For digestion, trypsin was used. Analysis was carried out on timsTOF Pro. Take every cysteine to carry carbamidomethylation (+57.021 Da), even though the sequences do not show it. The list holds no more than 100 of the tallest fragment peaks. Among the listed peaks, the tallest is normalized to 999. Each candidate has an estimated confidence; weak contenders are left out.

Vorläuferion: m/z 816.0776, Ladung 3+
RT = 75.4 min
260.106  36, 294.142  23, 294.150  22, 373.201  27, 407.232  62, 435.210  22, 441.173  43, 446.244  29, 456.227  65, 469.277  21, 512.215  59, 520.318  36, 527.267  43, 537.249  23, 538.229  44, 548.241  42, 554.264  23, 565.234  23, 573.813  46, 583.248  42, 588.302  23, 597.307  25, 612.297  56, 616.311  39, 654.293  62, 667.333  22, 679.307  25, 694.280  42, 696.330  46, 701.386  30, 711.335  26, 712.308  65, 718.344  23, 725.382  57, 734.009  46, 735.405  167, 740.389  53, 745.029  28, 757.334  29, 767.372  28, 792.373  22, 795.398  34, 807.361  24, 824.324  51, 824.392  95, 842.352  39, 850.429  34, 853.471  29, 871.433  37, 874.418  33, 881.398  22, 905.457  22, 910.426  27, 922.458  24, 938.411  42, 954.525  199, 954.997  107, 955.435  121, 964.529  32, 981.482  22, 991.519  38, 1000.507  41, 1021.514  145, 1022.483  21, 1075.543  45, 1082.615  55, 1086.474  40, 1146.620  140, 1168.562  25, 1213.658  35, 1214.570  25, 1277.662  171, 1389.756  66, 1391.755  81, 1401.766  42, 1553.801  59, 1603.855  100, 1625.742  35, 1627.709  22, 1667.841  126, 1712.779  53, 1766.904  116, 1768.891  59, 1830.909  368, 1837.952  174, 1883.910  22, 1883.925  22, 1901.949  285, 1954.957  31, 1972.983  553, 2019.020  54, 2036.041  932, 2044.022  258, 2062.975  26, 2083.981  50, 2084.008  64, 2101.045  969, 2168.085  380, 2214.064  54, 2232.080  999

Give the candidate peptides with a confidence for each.
  TLMGAAAYNYIMKPADSGALIM[Oxidation]K (secure)

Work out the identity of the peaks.
int MGA (260.106), y2 (294.150), y3 (407.232), int YNY (441.173), b5-H2O (456.227), int AYNY (512.215), y4 (520.318), b6-H2O (527.267), int YNYI (554.264), y11++ (573.813), b7 (616.311), y7 (735.405), y8 (850.429), y10-CH4SO (954.525), b19-NH3++ (955.435), y10-H2O (1000.507), y11-CH4SO (1082.615), y11 (1146.620), y12-CH4SO (1213.658), y12 (1277.662), y14 (1553.801), y15-CH4SO (1603.855), y15 (1667.841), y16-CH4SO (1766.904), y16 (1830.909), y17-CH4SO (1837.952), y17-H2O (1883.925), y17 (1901.949), y18-H2O (1954.957), y18 (1972.983), y19 (2044.022), y20-NH3 (2084.008), y20 (2101.045), y21-CH4SO (2168.085), y21-H2O (2214.064), y21 (2232.080)

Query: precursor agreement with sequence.
Error in ppm: +0.1 (calculated m/z 816.0775).

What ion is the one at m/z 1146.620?
m/z 1146.620: y11, the last 11 residues (KPADSGALIMK), charge 1+.

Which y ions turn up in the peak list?
y2, y3, y4, y7, y8, y11, y12, y14, y15, y16, y17, y18, y19, y20 and y21.

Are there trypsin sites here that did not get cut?
The peptide contains none.